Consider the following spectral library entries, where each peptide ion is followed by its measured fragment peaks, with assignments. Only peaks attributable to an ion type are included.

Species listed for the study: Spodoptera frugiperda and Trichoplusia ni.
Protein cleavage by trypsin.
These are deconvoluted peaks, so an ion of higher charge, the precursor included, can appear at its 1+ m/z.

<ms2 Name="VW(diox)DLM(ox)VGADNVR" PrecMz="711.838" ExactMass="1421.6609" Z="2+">
<mz_array>175.1192 261.1277 318.1451 334.1038 376.1527 388.2301 433.1713 447.1891 503.2575 546.2624 574.2935 594.2249 629.2979 631.3156 693.2957 730.3823 813.4209 877.4180 926.5076 990.5076 1041.5294 1105.5348 1259.6038 1323.6111</mz_array>
<intensity_array>14 10 12 14 5 18 49 3 11 3 5 4 4 100 5 69 40 37 16 10 45 29 3 3</intensity_array>
<annotation>"y_1" "int(LM(ox))" "b_2" "int(W(diox)D)" "int(DLM(ox))" "y_3" "b_3" "int(W(diox)DL)" "y_4" "b_4" "y_5" "int(W(diox)DLM(ox))" "b_5-CH4SO" "y_6" "b_5" "y_7" "y_8-CH4SO" "y_8" "y_9-CH4SO" "y_9" "y_10-CH4SO" "y_10" "y_11-CH4SO" "y_11"</annotation>
</ms2>
Posterior probability: 90%

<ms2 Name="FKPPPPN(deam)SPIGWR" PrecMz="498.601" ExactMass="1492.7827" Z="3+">
<mz_array>120.0808 159.0918 171.1132 175.1192 276.1719 284.1707 418.2188 453.2512 504.2489 531.3058 591.2789 609.8215 628.3593 715.3948 927.4645 1024.5209</mz_array>
<intensity_array>29 10 5 20 11 8 32 8 11 22 12 9 100 44 40 38</intensity_array>
<annotation>"F immonium" "W immonium" "int(IG)" "y_1" "b_2" "b_5(2+)" "y_3" "b_4-NH3" "y_9-NH3(2+)" "y_4" "int(PPPPN(deam)S)" "y_11(2+)" "y_5" "y_6" "y_8" "y_9"</annotation>
</ms2>
Posterior probability: 98%

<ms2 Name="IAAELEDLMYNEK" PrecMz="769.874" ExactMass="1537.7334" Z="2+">
<mz_array>136.0763 143.0813 147.1127 157.1335 185.1288 201.0870 256.1651 272.1242 357.2134 358.1619 385.2099 390.1992 553.2650 684.3019 797.3923 912.4189 1041.4572 1154.5448 1283.5839 1354.6167</mz_array>
<intensity_array>7 11 11 49 100 31 35 20 12 17 45 35 51 43 32 48 77 73 35 79</intensity_array>
<annotation>"Y immonium" "int(AA)" "y_1" "a_2" "b_2" "int(AE)" "b_3" "int(AAE)" "a_4" "int(LED)" "b_4" "y_3" "y_4" "y_5" "y_6" "y_7" "y_8" "y_9" "y_10" "y_11"</annotation>
</ms2>
Posterior probability: 99%

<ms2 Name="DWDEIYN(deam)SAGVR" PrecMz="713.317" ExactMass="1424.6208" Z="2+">
<mz_array>136.0752 159.0918 175.1189 245.0769 274.1190 284.1038 302.1141 358.1615 399.1288 402.2465 417.1419 431.1541 489.2794 518.1883 528.1744 546.1855 586.2974 587.2859 604.3066 749.3672 750.3432 767.3704 880.4508 991.4869 1009.4980 1124.5187</mz_array>
<intensity_array>3 1 6 13 38 8 31 2 2 3 26 2 45 2 2 18 2 1 38 2 2 100 31 2 23 44</intensity_array>
<annotation>"Y immonium" "W immonium" "y_1" "int(DE)" "a_2" "b_2-H2O" "b_2" "int(DEI)" "b_3-H2O" "y_4" "b_3" "int(WDE)" "y_5" "a_4" "b_4-H2O" "b_4" "y_6-H2O" "y_6-NH3" "y_6" "y_7-H2O" "y_7-NH3" "y_7" "y_8" "y_9-H2O" "y_9" "y_10"</annotation>
</ms2>
Posterior probability: 99%